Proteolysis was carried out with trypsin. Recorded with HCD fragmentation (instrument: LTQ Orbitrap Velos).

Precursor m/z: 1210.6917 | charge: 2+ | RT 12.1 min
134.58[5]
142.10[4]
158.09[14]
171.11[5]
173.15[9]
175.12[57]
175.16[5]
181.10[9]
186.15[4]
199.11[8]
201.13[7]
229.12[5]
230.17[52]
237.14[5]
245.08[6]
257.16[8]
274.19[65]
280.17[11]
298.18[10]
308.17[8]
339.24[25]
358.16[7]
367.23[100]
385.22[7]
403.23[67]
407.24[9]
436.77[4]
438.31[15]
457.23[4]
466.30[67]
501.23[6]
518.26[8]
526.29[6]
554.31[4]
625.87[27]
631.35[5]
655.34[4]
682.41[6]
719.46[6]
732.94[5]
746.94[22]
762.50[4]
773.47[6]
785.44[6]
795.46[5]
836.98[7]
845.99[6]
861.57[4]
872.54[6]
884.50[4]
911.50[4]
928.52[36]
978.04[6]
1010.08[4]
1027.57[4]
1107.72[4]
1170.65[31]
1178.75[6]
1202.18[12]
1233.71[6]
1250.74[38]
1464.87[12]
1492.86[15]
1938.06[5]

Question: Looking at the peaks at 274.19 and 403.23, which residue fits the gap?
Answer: The difference is 129.04, which corresponds to glutamate (E), residue mass 129.04.

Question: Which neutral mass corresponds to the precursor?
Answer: The value is 2419.369 Da, the product of (m/z − 1.00728) and 2.

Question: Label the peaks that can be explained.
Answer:
  367.23 b1
  466.30 b2
  403.23 y3
  274.19 y2
  175.12 y1
  230.17 cleaved tag
  1250.74 b9
  928.52 y8
  1170.65 y10
  625.87 b9^2+
  339.24 a1
  746.94 b11^2+
  438.31 a2
  1492.86 b11
  158.09 y1-NH3
  1202.18 parent-NH3^2+
  1464.87 a11
  280.17 int. PTV-H2O
  298.18 int. PTV
  181.10 int. PT-H2O
  199.11 int. PT
  257.16 y2-NH3
  518.26 y4
  385.22 y3-H2O
  836.98 b13-H2O^2+
  201.13 int. TV
  358.16 int. DLE
  245.08 int. DE
  526.29 int. PTVID
  682.41 b10^2+
  719.46 b4
  773.47 b5-NH3
  1233.71 b9-NH3
  845.99 b13^2+
  872.54 b6-NH3
  978.04 y17^2+
  501.23 y4-NH3
  171.11 int. AV
  229.12 int. DL
  1938.06 y17-NH3
  631.35 y5
  795.46 b12^2+
  1027.57 y18^2+
  911.50 y8-NH3
  457.23 int. VDLE
  655.34 int. PTVIDE

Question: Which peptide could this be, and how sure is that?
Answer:
  [TMT6plex]-HVPRAVFVDLEPTVIDEVR (prob. 99%)

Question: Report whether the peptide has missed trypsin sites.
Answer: The enzyme failed to cut after R4, giving a count of 1.